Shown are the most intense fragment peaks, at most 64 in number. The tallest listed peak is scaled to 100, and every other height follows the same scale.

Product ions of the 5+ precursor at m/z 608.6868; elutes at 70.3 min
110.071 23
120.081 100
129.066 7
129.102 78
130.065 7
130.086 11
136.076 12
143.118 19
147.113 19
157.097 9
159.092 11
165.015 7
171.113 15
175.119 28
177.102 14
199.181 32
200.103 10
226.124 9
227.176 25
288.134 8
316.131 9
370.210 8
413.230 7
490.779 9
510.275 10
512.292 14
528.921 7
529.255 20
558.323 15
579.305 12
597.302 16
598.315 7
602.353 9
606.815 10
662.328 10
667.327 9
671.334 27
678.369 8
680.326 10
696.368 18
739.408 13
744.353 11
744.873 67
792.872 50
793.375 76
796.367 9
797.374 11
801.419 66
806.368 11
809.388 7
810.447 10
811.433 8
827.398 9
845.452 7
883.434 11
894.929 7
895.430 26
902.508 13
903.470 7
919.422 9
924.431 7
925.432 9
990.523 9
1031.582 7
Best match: GVMEHLEQQAQGFPEEFRDSPDVTHR
P(correct): 90%
PTMs: none
Monoisotopic mass: 3038.3941 Da
Intensity explained: 39%
Bond coverage: 11 of 25
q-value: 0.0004
Source protein: Spectrin beta chain, erythrocytic (SPTB, P11277)
Position in protein: 797-822
Species: Homo sapiens
Neutral mass: 3038.398 Da
Order taken from the database: G1-V2, E4-L6, Q9-Q11, G12-F13, E15-D22, T24-H25
Assigned peaks: 110.071 -> immonium H | 120.081 -> immonium F | 129.102 -> a2 | 157.097 -> b2 | 175.119 -> y1 | 288.134 -> b3 | 413.230 -> y3 | 512.292 -> y4 | 528.921 -> y13(3+) | 667.327 -> b6 | 744.353 -> y12(2+) | 792.872 -> y13(2+) | 793.375 -> y13(2+) M+1 | 796.367 -> b7 | 894.929 -> y15(2+) | 924.431 -> b8

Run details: Material from Homo sapiens was analysed. Sample details: material: hemodialysis membrane eluate; clinical group: end stage renal disease; treatment: hemodialysis; extract: chaotropic buffer elution; time: day 5; method: Orbitrap Exploris 480 with FAIMS. Protease used: trypsin. The peptide ions were fragmented by HCD.